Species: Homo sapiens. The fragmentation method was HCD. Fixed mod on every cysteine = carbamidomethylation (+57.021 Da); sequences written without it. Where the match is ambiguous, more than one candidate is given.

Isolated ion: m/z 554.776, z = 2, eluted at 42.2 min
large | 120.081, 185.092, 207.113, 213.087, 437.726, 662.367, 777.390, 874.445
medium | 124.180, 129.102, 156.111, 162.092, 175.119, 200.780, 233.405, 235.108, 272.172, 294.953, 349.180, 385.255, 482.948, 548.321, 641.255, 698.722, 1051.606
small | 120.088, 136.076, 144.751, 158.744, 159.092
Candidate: FSPDGGYIPR (prob. 99%)
PTMs: none
Chemical formula: C51H73N13O15
Calculated monoisotopic mass: 1107.5349 Da
Matched intensity: 76%
Protein's organism: Homo sapiens
Fragment assignments: 175.12 -> y1; 272.17 -> y2; 385.26 -> y3; 548.32 -> y4; 662.37 -> y6; 777.39 -> y7; 874.45 -> y8; 437.73 -> y8^2+; 235.11 -> b2; 207.11 -> a2; 185.09 -> int(SP); 213.09 -> int(PD); 120.08 -> imm(F); 136.08 -> imm(Y)